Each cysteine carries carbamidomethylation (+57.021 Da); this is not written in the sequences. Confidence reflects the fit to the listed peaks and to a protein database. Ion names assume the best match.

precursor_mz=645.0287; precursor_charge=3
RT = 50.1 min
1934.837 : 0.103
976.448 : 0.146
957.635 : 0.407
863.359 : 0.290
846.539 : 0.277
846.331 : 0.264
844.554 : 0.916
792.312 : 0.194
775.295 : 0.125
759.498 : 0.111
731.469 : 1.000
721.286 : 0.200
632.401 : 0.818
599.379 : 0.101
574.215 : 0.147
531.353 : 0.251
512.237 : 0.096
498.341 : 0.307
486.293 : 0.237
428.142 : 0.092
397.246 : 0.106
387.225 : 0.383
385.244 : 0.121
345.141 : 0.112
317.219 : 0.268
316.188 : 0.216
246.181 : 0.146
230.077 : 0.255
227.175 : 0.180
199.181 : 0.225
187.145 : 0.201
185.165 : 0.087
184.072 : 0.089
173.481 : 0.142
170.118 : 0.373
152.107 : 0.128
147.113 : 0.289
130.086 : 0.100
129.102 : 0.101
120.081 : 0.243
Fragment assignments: 147.113 (y1), 246.181 (y2), 317.219 (y3), 531.353 (y4), 632.401 (y5), 731.469 (y6), 844.554 (y7), 957.635 (y8), 230.077 (b2), 574.215 (b5), 721.286 (b6), 792.312 (b7), 863.359 (b8), 976.448 (b9), 129.102 (y1-H2O), 130.086 (y1-NH3), 428.142 (b4-H2O), 775.295 (b7-NH3), 846.331 (b8-NH3), 199.181 (int. LL-CO), 227.175 (int. LL), 316.188 (int. TK[hydroxyisobutyryl]), 345.141 (int. SEQ), 385.244 (int. K[hydroxyisobutyryl]AV), 387.225 (int. TK[hydroxyisobutyryl]A), 486.293 (int. VTK[hydroxyisobutyryl]A), 120.081 (Imm-F)
Call: NDSEQFAALLLVTK[hydroxyisobutyryl]AVK (90%)
Chemical formula: C87H145N21O28 | Calculated monoisotopic mass: 1932.0568 Da | Cleavages seen: 13 of 16 | Protein: Neurochondrin (Ncdn, Q9Z0E0) | Position in protein: 48-64 | Protein's organism: Mus musculus | Neutral mass: 1932.064 Da | Residues whose order the peaks leave open: N1-D2, S3-Q5

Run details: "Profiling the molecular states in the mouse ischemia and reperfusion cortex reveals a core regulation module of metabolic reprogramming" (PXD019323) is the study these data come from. organism=Mus musculus. Protein digestion was performed with trypsin. The measurements used Q Exactive Plus as the mass spectrometer and HCD for fragmentation.